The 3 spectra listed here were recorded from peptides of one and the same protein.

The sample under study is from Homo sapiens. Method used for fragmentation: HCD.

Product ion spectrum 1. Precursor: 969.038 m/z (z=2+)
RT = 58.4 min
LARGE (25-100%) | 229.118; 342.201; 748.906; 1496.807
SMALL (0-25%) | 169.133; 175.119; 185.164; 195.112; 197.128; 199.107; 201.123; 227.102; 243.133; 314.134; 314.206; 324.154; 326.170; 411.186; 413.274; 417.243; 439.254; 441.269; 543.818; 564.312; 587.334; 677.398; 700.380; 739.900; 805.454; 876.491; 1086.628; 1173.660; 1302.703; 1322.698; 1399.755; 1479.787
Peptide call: VELVPPESPLAQLFLER
Certainty: 99%
Ions assigned:
748.906  y13²⁺
1496.807  y13
229.118  b2
342.201  b3
1086.628  y9
1399.755  y12
700.380  y12²⁺
1173.660  y10
201.123  a2
413.274  a4
411.186  internal PPES
1302.703  y11
441.269  b4
324.154  internal PPE
876.491  y7
314.134  internal PES
175.119  y1
739.900  y13-H2O²⁺
227.102  internal PE
805.454  y6
439.254  internal ELVP
677.398  y5
564.312  y4
543.818  y9²⁺
195.112  internal PP
1479.787  y13-NH3
243.133  internal EL
314.206  a3
199.107  internal PE-CO
417.243  y3
197.128  internal VP
587.334  y10²⁺
169.133  internal VP-CO

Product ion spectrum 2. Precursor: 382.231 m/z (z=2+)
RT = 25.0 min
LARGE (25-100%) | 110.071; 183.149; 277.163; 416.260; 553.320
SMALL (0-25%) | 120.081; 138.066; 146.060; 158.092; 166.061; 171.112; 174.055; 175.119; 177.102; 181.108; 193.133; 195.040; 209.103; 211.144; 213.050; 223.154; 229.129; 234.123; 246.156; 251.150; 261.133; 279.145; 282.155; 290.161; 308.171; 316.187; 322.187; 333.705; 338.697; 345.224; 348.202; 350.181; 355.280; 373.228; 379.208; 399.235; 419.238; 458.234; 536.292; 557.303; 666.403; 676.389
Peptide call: PLHAVAR
Certainty: 99%
Ions assigned:
277.163  y5²⁺
553.320  y5
416.260  y4
183.149  a2
110.071  imm(H)
666.403  y6
345.224  y3
333.705  y6²⁺
246.156  y2
175.119  y1
209.103  internal HA
348.202  b3
211.144  b2
251.150  internal LH
229.129  y2-NH3
536.292  y5-NH3
181.108  internal HA-CO
373.228  parent-H2O²⁺
193.133  b2-H2O
308.171  internal HAV
379.208  internal HAVA
158.092  y1-NH3
419.238  b4
223.154  internal LH-CO
399.235  y4-NH3
322.187  internal LHA
171.112  internal AV

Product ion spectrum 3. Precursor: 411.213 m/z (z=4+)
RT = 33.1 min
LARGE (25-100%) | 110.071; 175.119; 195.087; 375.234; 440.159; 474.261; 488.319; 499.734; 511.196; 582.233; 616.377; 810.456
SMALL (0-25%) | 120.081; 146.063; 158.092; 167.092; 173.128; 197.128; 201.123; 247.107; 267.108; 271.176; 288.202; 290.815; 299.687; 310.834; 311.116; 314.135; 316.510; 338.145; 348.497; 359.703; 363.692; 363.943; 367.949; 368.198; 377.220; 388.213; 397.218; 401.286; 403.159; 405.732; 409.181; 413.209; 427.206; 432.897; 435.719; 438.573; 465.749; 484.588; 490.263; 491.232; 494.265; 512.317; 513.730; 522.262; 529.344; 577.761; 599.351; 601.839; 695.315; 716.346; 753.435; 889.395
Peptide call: (ac)-MHEAAIHGHQLSLR
Certainty: 99%
Ions assigned:
110.071  imm(H)
375.234  y3
582.233  b5
488.319  y4
511.196  b4
474.261  y8²⁺
175.119  y1
195.087  internal HG
440.159  b3
616.377  y5
810.456  y7
288.202  y2
311.116  b2
299.687  y5-H2O²⁺
490.263  y13³⁺
599.351  y5-NH3
409.181  internal HEAA
465.749  y8-NH3²⁺
167.092  internal HG-CO
405.732  y7²⁺
753.435  y6
146.063  a1
513.730  b9²⁺
397.218  y7-NH3²⁺
267.108  internal HE
367.949  y13⁴⁺
316.510  y8³⁺
377.220  y6²⁺
889.395  b8
577.761  b10²⁺
173.128  internal LS-CO
338.145  internal HEA
601.839  y11²⁺
695.315  b6
158.092  y1-NH3
201.123  internal LS
368.198  y13⁴⁺ isotope
271.176  y2-NH3

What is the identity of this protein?
Ankyrin repeat and SOCS box protein 9 (ASB9, Q96DX5).

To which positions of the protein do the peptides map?
MHEAAIHGHQLSLR (40-53), PLHAVAR (202-208), VELVPPESPLAQLFLER (236-252).

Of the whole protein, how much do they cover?
The peptides cover 38 of the 294 residues, i.e. 13%.